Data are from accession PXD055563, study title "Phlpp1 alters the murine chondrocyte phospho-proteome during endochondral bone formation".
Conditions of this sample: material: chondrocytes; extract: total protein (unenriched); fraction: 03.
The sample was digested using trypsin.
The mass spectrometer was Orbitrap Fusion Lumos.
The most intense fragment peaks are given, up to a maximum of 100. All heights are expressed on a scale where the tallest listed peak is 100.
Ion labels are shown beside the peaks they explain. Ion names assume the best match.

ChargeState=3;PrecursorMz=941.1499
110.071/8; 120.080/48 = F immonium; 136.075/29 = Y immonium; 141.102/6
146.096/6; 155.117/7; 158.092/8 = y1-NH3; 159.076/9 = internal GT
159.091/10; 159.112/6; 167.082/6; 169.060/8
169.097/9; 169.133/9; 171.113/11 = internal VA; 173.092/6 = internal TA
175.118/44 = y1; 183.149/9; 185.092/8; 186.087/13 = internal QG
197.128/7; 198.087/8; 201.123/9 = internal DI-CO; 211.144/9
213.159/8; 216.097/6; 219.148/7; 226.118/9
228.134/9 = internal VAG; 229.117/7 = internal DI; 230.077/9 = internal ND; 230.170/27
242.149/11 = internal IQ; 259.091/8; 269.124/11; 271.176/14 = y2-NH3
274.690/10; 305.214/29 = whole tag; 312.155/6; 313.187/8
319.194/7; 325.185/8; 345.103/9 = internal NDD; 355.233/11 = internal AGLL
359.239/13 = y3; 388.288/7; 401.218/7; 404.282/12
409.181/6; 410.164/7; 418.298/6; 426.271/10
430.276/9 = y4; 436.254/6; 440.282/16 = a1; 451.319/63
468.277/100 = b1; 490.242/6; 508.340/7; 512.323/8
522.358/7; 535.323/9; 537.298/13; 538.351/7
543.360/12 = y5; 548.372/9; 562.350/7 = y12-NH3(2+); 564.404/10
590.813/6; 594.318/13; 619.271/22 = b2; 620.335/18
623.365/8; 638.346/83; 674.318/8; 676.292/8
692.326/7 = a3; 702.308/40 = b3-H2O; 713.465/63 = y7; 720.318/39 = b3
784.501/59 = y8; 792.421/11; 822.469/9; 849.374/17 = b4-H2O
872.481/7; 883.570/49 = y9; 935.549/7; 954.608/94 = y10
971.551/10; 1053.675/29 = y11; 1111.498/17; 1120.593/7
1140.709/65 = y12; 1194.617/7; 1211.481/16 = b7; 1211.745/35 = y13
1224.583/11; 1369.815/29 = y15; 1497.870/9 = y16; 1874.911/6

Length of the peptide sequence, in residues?
24 residues in total.

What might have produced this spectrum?
(tmtpro)-YC(triox)TFNDDIQGTASVAVAGLLAALR
Confidence in the match: probable